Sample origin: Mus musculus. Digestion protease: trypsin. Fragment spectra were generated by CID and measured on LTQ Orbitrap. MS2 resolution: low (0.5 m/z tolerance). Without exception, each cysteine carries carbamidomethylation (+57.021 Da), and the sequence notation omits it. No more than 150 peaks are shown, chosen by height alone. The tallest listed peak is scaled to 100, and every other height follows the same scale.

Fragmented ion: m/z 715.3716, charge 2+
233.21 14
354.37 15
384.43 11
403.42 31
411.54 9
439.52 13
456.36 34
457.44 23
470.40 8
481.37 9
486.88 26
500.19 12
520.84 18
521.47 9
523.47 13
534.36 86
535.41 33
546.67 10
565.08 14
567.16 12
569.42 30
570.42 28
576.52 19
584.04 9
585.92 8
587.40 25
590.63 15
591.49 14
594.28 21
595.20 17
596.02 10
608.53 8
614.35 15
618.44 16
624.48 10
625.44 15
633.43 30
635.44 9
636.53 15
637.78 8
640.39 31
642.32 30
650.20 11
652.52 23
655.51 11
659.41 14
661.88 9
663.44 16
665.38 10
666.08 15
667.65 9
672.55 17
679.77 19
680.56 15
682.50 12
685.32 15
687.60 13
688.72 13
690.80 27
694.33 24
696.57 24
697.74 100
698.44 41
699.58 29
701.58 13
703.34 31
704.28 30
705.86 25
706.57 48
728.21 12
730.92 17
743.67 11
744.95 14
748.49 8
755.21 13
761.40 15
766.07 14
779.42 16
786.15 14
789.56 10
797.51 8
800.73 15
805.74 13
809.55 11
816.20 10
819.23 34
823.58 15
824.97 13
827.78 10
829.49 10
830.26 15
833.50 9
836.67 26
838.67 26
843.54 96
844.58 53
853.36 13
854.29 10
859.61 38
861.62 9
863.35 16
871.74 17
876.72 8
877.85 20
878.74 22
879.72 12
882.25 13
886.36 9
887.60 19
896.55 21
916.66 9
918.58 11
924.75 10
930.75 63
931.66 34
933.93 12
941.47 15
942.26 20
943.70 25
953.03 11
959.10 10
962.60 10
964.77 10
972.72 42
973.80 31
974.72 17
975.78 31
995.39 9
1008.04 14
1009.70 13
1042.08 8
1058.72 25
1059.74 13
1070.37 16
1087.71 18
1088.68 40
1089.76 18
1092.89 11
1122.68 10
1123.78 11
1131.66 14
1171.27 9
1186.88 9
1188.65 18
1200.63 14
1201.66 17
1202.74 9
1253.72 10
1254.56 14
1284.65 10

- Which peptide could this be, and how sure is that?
  EIEQSPLVMLDR
Confidence: 99%

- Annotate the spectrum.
  403.42 (y3), 534.36 (y4), 633.43 (y5), 843.54 (y7), 930.75 (y8), 1058.72 (y9), 587.40 (b5), 797.51 (b7), 896.55 (b8), 569.42 (b5-H2O), 779.42 (b7-H2O), 1122.68 (b10-H2O), 706.57 (parent-H2O^2), 535.41 (y4 isotope), 844.58 (y7 isotope), 931.66 (y8 isotope), 1059.74 (y9 isotope)